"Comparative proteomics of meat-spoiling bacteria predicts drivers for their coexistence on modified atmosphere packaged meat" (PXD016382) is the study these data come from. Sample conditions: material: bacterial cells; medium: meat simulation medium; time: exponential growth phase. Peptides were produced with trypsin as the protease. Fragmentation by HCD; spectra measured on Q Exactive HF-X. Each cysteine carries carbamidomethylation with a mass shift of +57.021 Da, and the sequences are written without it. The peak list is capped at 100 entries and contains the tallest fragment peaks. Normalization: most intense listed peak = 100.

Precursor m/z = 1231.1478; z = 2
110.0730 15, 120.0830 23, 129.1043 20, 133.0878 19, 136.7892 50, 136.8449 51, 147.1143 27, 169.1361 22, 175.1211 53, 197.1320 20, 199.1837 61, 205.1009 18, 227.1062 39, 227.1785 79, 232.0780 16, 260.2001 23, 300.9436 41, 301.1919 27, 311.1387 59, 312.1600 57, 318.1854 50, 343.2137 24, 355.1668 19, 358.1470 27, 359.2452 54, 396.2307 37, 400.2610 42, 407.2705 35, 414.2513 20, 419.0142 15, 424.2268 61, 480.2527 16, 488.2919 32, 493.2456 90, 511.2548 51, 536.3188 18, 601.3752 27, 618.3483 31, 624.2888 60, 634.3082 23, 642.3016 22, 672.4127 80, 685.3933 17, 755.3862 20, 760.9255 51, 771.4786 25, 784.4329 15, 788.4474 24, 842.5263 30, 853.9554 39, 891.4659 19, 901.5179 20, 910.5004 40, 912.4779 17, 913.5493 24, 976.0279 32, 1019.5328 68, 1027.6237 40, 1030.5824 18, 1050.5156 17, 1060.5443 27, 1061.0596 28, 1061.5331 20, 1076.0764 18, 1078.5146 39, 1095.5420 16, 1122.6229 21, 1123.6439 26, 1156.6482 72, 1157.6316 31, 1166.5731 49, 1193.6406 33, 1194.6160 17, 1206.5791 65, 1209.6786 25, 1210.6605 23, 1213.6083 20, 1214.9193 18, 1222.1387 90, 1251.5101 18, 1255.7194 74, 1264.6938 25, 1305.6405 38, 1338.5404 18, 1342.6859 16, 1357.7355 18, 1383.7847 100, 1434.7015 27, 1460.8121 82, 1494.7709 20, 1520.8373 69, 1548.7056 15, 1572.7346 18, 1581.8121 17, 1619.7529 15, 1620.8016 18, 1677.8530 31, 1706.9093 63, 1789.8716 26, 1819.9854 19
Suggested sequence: (-17.03)-QAQISMLGEHQVENAAVALEALR
Estimated probability: 99%
Chemical formula: C105H173N31O35S
Theoretical neutral mass: 2460.2431 Da
Precursor mass error: +15.4 ppm
Backbone bonds with an ion: 18 of 22
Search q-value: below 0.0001
Identified fragments:
1383.78,y13
493.25,b5-H2O
1222.14,parent-H2O^2+
672.41,y6
1255.72,y12
1156.65,y11
1520.84,y14
1019.53,y19^2+
1206.58,b11
1706.91,y16
424.23,b4
624.29,b6-H2O
311.14,b3
359.25,y3
175.12,y1
760.93,y14^2+
511.25,b5
910.50,y17^2+
1078.51,b10
853.96,y16^2+
1305.64,b12
396.23,a4
976.03,y18^2+
488.29,y4
842.53,y8
601.38,y5
1434.70,b13
1789.87,b17
771.48,y7
913.55,y9
642.30,b6
755.39,b7
1819.99,y17
1076.08,y20^2+
1050.52,a10
1619.75,b15
110.07,imm H